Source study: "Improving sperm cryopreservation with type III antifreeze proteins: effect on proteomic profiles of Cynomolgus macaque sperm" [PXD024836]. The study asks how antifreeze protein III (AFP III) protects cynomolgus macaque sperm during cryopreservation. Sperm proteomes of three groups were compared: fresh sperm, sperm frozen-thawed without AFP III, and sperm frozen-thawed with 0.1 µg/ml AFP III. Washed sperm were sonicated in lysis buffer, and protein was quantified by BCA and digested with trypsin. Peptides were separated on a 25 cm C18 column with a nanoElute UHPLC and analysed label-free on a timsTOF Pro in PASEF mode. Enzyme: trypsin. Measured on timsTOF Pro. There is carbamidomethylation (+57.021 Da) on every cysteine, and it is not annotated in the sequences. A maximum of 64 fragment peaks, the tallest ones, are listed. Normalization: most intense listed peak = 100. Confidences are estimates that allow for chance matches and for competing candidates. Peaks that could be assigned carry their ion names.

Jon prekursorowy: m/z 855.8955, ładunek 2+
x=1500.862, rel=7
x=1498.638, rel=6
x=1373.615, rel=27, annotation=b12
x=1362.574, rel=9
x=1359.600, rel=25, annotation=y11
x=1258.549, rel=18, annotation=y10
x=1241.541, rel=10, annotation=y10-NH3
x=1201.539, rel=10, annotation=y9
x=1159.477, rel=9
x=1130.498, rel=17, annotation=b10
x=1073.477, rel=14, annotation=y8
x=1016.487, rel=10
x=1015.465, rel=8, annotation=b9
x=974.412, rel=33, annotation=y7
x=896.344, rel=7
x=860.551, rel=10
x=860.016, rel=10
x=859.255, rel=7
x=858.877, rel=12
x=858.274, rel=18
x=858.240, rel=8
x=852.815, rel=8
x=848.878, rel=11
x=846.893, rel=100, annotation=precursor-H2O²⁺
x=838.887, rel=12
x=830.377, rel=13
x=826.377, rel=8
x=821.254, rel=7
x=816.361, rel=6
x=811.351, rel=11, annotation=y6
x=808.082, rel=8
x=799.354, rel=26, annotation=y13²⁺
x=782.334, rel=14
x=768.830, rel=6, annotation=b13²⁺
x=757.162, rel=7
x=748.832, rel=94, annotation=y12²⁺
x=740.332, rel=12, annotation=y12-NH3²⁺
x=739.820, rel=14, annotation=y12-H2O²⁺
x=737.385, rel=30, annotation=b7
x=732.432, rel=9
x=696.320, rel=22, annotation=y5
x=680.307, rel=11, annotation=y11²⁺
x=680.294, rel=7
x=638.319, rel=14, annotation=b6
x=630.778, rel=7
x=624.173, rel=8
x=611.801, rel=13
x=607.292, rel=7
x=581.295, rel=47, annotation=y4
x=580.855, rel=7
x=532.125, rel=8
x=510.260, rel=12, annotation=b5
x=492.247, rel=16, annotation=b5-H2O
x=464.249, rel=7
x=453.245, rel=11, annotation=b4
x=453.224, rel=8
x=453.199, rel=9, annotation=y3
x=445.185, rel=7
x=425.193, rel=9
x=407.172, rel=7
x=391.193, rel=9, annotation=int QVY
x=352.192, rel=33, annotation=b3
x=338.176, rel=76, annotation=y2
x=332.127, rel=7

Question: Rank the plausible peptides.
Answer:
* ITHTGQVYDDKDYR	99%